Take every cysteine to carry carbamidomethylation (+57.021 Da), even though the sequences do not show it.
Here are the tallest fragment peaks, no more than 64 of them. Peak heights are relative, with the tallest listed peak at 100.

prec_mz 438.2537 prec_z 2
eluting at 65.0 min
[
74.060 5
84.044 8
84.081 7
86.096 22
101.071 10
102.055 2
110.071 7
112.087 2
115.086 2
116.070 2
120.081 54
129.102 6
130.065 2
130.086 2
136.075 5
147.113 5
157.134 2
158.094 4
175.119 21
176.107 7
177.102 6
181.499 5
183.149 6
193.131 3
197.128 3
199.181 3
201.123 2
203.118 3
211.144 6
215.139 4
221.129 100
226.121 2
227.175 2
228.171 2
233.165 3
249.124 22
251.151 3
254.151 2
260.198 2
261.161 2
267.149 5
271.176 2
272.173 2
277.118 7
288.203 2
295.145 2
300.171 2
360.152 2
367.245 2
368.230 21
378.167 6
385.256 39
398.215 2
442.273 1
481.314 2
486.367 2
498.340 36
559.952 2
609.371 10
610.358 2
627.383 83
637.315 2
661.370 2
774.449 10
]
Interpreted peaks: 175.119: y1+ | 288.203: y2+ | 385.256: y3+ | 498.340: y4+ | 627.383: y5+ | 774.449: y6+ | 249.124: b2+ | 378.167: b3+ | 158.094: y1-NH3+ | 271.176: y2-NH3+ | 367.245: y3-H2O+ | 368.230: y3-NH3+ | 481.314: y4-NH3+ | 609.371: y5-H2O+ | 610.358: y5-NH3+ | 360.152: b3-H2O+ | 74.060: a1+ | 221.129: a2+ | 183.149: internal-IP-CO | 211.144: internal-IP | 277.118: internal-FE | 84.044: imm(E-H2O) | 86.096: imm(L/I) | 102.055: imm(E) | 112.087: imm(R-NH3) | 120.081: imm(F)
Leading candidate: TFEIPLR
Est. probability: 99%
Close rivals: none close
PTMs: none
Molecular formula: C41H66N10O11
Theoretical neutral mass: 874.4913 Da
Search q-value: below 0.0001
Protein's organism: Toxoplasma gondii
Measured neutral mass: 874.493 Da
Order taken from the database: none

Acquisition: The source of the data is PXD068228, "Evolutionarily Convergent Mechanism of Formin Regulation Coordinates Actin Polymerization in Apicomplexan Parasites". Taxonomy: Toxoplasma gondii ME49. Conditions of this sample: strain: ME49; extract: in-gel tryptic digest. Digestion: trypsin. Source instrument: Orbitrap Eclipse.